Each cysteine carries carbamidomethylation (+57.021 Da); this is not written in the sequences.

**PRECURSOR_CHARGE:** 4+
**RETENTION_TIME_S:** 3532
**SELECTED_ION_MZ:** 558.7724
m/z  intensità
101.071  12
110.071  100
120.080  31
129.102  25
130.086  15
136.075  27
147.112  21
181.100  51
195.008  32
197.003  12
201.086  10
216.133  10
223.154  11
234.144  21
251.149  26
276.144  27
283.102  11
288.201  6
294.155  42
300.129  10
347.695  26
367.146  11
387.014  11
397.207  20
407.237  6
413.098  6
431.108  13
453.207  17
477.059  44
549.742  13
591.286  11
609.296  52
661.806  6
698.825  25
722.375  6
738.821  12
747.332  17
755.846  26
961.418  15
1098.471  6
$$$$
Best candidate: GVHISDINGQIHSSQFDYSK, 0.99
Modifications: none | Formula: C97H146N28O33 | Theoretical neutral mass: 2231.0607 Da | Precursor error: -0.1 ppm | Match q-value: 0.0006 | Protein match: UNC-52/Perlecan, putative (Bm8494, A0A4E9FES7) | Species: Brugia malayi | Neutral mass: 2231.060 Da | Order not fixed by the main ion series: G1-H3, S5-D6, G9-I11, S13-D17
Annotation:
101.07 → Q immonium
110.07 → H immonium
120.08 → F immonium
129.10 → a2
130.09 → y1-NH3
136.08 → Y immonium
147.11 → y1
216.13 → y2-H2O
223.15 → int. HI-CO
234.14 → y2
251.15 → int. HI
276.14 → b3-H2O
294.16 → b3
300.13 → int. NGQ
397.21 → y3
407.24 → b4
453.21 → int. HISD
549.74 → y9(2+)
591.29 → b6-H2O
609.30 → b6
661.81 → y11-NH3(2+)
698.83 → y12(2+)
722.38 → b7
747.33 → y13-NH3(2+)
755.85 → y13(2+)
961.42 → y8
1098.47 → y9

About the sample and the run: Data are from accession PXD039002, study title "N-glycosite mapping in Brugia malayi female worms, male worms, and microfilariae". Sample source (organism): Brugia malayi. Recorded for this sample: material: whole worms; time: adult female; treatment: PNGase F deglycosylation in 18O water; extract: total tryptic peptides (no enrichment). The protease used was trypsin. Tandem mass spectra were obtained on Q Exactive by means of HCD fragmentation.